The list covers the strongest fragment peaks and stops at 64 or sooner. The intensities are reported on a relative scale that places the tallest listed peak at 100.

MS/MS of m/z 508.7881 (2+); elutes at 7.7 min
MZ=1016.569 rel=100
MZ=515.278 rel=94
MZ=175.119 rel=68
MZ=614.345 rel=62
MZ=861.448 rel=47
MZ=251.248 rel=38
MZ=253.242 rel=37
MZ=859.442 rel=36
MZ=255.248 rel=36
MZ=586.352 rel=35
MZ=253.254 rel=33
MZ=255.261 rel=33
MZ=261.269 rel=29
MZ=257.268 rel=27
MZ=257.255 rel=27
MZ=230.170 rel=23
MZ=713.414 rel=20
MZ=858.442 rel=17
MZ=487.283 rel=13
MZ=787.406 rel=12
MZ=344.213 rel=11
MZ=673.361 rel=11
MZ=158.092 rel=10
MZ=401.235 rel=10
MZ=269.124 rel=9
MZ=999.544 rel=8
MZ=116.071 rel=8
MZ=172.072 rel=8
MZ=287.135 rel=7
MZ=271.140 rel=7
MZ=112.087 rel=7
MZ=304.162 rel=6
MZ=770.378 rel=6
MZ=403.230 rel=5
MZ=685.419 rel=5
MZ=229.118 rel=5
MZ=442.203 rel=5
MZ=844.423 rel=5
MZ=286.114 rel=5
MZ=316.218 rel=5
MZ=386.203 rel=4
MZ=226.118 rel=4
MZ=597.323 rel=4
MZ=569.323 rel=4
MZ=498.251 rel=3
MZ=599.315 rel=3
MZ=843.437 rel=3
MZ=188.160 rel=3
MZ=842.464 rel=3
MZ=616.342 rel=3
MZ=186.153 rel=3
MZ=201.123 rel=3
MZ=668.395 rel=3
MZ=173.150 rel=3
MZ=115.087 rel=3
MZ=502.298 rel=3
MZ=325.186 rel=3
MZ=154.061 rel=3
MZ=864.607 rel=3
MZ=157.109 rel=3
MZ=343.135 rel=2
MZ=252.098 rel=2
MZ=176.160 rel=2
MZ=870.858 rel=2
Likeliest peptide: (tmt)-NGNVVER, probability 0.99
Modified residues: a TMT 6/10/11-plex tag on the N-terminus; Backbone bonds with an ion: 6 of 6; Order not shown by the fragments: none
Labelled peaks:
MZ=1016.569 rel=100 label=prec
MZ=515.278 rel=94 label=b3
MZ=175.119 rel=68 label=y1
MZ=614.345 rel=62 label=b4
MZ=861.448 rel=47 label=?
MZ=251.248 rel=38 label=?
MZ=253.242 rel=37 label=?
MZ=859.442 rel=36 label=?
MZ=255.248 rel=36 label=?
MZ=586.352 rel=35 label=a4
MZ=253.254 rel=33 label=?
MZ=255.261 rel=33 label=?
MZ=261.269 rel=29 label=?
MZ=257.268 rel=27 label=?
MZ=257.255 rel=27 label=?
MZ=230.170 rel=23 label=whole tag
MZ=713.414 rel=20 label=b5
MZ=858.442 rel=17 label=?
MZ=487.283 rel=13 label=a3
MZ=787.406 rel=12 label=?
MZ=344.213 rel=11 label=b1
MZ=673.361 rel=11 label=y6
MZ=158.092 rel=10 label=y1-NH3
MZ=401.235 rel=10 label=b2
MZ=269.124 rel=9 label=?
MZ=999.544 rel=8 label=?
MZ=116.071 rel=8 label=?
MZ=172.072 rel=8 label=?
MZ=287.135 rel=7 label=y2-NH3
MZ=271.140 rel=7 label=int. GNV
MZ=112.087 rel=7 label=Imm-R-NH3
MZ=304.162 rel=6 label=y2
MZ=770.378 rel=6 label=?
MZ=403.230 rel=5 label=y3
MZ=685.419 rel=5 label=a5
MZ=229.118 rel=5 label=?
MZ=442.203 rel=5 label=?
MZ=844.423 rel=5 label=?
MZ=286.114 rel=5 label=?
MZ=316.218 rel=5 label=a1
MZ=386.203 rel=4 label=y3-NH3
MZ=226.118 rel=4 label=?
MZ=597.323 rel=4 label=b4-NH3
MZ=569.323 rel=4 label=?
MZ=498.251 rel=3 label=b3-NH3
MZ=599.315 rel=3 label=y5-NH3
MZ=843.437 rel=3 label=?
MZ=188.160 rel=3 label=?
MZ=842.464 rel=3 label=b6
MZ=616.342 rel=3 label=y5
MZ=186.153 rel=3 label=?
MZ=201.123 rel=3 label=?
MZ=668.395 rel=3 label=?
MZ=173.150 rel=3 label=?
MZ=115.087 rel=3 label=?
MZ=502.298 rel=3 label=y4
MZ=325.186 rel=3 label=?
MZ=154.061 rel=3 label=?
MZ=864.607 rel=3 label=?
MZ=157.109 rel=3 label=y1-H2O
MZ=343.135 rel=2 label=?
MZ=252.098 rel=2 label=?
MZ=176.160 rel=2 label=?
MZ=870.858 rel=2 label=?

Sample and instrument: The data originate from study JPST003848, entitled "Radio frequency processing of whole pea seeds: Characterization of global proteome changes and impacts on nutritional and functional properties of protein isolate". The sample originates from Lathyrus oleraceus subsp. oleraceus. Conditions of this sample: material: seed protein isolate. The enzyme used for digestion was trypsin. Instrument used: Q Exactive.